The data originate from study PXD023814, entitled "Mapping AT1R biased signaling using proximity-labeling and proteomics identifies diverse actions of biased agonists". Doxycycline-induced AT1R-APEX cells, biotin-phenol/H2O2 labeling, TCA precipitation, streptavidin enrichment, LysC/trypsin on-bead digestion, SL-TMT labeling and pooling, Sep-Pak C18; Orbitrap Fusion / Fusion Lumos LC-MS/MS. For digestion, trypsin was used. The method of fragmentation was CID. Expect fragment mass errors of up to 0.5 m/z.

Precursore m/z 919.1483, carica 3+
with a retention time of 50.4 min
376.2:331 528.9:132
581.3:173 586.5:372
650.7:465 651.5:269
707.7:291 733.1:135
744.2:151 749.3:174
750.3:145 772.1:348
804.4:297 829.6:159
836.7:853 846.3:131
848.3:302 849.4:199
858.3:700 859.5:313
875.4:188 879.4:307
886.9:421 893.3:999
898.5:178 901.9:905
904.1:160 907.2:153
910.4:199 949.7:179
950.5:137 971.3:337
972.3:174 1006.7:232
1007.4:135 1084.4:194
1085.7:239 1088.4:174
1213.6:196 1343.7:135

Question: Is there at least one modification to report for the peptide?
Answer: Yes, specifically a TMT 6/10/11-plex tag on the N-terminus.

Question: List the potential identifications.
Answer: [TMT6plex]-GLHIVVHADELEELINYYQDR (confidence 0.99)

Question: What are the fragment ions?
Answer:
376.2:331 [?] 528.9:132 [b8++]
581.3:173 [y4+] 586.5:372 [b9++]
650.7:465 [b10++] 651.5:269 [?]
707.7:291 [b11++] 733.1:135 [?]
744.2:151 [y5+] 749.3:174 [b5+]
750.3:145 [?] 772.1:348 [b12++]
804.4:297 [?] 829.6:159 [?]
836.7:853 [b13++] 846.3:131 [?]
848.3:302 [b6+] 849.4:199 [b6+ isotope]
858.3:700 [y6+] 859.5:313 [y6+ isotope]
875.4:188 [?] 879.4:307 [?]
886.9:421 [?] 893.3:999 [b14++]
898.5:178 [?] 901.9:905 [?]
904.1:160 [?] 907.2:153 [?]
910.4:199 [?] 949.7:179 [b15++]
950.5:137 [?] 971.3:337 [y7+]
972.3:174 [y7+ isotope] 1006.7:232 [b16++]
1007.4:135 [?] 1084.4:194 [y8+]
1085.7:239 [?] 1088.4:174 [b17++]
1213.6:196 [y9+] 1343.7:135 [?]